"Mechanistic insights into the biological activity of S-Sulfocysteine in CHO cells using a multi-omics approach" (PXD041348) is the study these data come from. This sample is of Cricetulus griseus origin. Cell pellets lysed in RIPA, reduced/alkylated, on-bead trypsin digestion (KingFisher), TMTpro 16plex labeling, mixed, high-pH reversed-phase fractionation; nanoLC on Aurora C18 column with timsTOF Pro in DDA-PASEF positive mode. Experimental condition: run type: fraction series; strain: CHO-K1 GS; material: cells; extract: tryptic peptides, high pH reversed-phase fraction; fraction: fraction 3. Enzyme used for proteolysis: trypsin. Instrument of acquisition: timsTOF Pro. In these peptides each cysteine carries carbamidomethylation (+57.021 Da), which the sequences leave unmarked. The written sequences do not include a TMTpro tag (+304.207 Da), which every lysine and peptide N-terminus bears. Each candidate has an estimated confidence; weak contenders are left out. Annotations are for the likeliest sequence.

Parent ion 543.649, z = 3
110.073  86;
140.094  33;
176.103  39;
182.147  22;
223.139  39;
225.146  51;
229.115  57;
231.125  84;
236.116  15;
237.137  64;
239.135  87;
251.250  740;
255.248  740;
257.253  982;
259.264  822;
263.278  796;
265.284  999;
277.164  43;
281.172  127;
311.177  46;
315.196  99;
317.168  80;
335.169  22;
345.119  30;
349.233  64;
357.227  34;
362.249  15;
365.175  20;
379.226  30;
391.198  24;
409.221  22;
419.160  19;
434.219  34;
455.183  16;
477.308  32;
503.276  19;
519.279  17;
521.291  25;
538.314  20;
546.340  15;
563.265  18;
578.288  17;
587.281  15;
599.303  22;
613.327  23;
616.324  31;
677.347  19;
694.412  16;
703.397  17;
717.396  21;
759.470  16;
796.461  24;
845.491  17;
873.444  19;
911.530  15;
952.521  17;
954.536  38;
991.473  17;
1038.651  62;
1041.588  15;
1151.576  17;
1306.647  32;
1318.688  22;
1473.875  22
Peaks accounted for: y3 = 434.219, b3++ = 477.308, b2 = 521.291, b2-H2O = 503.276, y4 = 563.265
Match: TDKLEVCR (confidence 90%)
Modifications: only the fixed ones
Bond coverage: 4 of 7
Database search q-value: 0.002
Order taken from the database: T1-D2, V6-R8